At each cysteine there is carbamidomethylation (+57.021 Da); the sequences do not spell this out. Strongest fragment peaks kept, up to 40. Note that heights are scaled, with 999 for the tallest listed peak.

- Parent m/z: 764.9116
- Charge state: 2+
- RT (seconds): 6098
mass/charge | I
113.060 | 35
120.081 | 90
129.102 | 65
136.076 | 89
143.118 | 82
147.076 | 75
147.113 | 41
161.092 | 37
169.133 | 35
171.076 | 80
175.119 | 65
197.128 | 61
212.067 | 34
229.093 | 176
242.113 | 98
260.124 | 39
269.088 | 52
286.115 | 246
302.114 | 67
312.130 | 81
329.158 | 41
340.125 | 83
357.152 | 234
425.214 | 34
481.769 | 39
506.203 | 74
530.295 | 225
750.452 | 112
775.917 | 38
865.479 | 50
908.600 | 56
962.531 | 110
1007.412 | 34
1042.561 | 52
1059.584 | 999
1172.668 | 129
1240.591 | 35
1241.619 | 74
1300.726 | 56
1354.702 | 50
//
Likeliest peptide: NNGALPPDLSYIVR 99%
Formula: C68H109N19O21
Monoisotopic mass: 1527.8045 Da
Mass error: +2.7 ppm
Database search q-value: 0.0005
Source protein: Cytochrome c1, heme protein, mitochondrial (CYC1, P00125)
Protein positions: 189-202
Order not fixed by the main ion series: L9-V13
Peaks accounted for: 175.119 = y1, 750.452 = y6, 865.479 = y7, 962.531 = y8, 481.769 = y8^2+, 1059.584 = y9, 530.295 = y9^2+, 1172.668 = y10, 1300.726 = y12, 229.093 = b2, 286.115 = b3, 357.152 = b4, 1354.702 = b13, 1042.561 = y9-17, 212.067 = b2-17, 269.088 = b3-17, 340.125 = b4-17, 329.158 = a4, 136.076 = imm(Y)

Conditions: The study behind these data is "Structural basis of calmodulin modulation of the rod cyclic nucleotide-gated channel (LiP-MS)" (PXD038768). Sample organism: Bos taurus. Sample details: material: rod outer segment membranes. Proteolysis: trypsin. Spectra were recorded on Orbitrap Exploris 480 using HCD fragmentation.